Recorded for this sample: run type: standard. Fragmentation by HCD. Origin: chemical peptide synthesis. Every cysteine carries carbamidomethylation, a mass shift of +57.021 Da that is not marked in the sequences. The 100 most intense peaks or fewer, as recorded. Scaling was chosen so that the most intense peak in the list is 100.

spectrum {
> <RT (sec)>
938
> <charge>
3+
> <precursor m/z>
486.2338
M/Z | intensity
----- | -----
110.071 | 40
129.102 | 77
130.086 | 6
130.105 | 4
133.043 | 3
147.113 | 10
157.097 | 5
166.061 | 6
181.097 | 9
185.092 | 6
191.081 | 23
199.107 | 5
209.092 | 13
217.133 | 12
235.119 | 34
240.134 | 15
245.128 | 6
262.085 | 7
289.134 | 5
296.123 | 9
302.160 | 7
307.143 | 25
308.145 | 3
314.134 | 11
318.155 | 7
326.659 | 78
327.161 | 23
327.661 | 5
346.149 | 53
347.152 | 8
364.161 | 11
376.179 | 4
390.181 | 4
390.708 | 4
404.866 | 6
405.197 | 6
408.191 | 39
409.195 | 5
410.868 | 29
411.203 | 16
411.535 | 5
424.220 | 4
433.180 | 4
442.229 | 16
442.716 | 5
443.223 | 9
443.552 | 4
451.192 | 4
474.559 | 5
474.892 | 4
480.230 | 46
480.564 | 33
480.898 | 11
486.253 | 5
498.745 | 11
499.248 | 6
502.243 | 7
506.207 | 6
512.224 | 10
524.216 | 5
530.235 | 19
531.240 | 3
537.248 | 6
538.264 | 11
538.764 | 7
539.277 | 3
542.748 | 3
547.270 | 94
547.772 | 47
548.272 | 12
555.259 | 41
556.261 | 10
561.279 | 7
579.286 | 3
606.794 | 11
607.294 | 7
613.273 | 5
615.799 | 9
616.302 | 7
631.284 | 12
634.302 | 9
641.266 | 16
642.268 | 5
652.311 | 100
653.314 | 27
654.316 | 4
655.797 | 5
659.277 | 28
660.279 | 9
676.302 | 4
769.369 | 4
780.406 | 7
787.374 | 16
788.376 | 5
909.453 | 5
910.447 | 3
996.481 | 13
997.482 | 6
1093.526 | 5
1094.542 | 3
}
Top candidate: EPHPSEKPFTCK
Confidence: very high
Modifications: only the fixed ones; Chemical formula: C64H97N17O20S; Precursor mass error: -1.4 ppm; Matched intensity: 86%; Bond coverage: 10 of 11; Measured neutral mass: 1455.680 Da; Order not fixed by the main ion series: E1-P2
Fragment ions: imm(H) 110.071; y1-H2O 129.102; y1-NH3 130.086; y1-H2O iso1 130.105; imm(C(cam)) 133.043; y1 147.113; int. PS-CO 157.097; int. PS 185.092; a2 199.107; b2-H2O 209.092; int. PF-CO 217.133; int. PH 235.119; int. PF 245.128; int. TC 262.085; y2-H2O 289.134; int. PSE-H2O 296.123; y2 307.143; y2 iso1 308.145; int. PSE 314.134; y5(2+) 326.659; y5(2+) iso1 327.161; y5(2+) iso2 327.661; b3-H2O 346.149; b3-H2O iso1 347.152; b3 364.161; y3-H2O 390.181; y6(2+) 390.708; y3 408.191; y3 iso1 409.195; y10(3+) 410.868; y10(3+) iso1 411.203; y10(3+) iso2 411.535; int. PSEK 442.229; b8-H2O(2+) 442.716; int. HPSE 451.192; parent-H2O(3+) 480.230; parent-H2O(3+) iso1 480.564; parent-H2O(3+) iso2 480.898; y8(2+) 498.745; y8(2+) iso1 499.248; int. PFTC 506.207; b5-H2O 530.235; b5-H2O iso1 531.240; y4-H2O 537.248; y9-H2O(2+) 538.264; y9-H2O(2+) iso1 538.764; y9(2+) 547.270; y9(2+) iso1 547.772; y9(2+) iso2 548.272; y4 555.259; y4 iso1 556.261; y10-H2O(2+) 606.794; y10-H2O(2+) iso1 607.294; y10(2+) 615.799; y10(2+) iso1 616.302; y5-H2O 634.302; y5 652.311; y5 iso1 653.314; y5 iso2 654.316; b11(2+) 655.797; b6-H2O 659.277; b6-H2O iso1 660.279; y6 780.406; b7-H2O 787.374; b7-H2O iso1 788.376; y7 909.453; y8 996.481; y8 iso1 997.482; y9 1093.526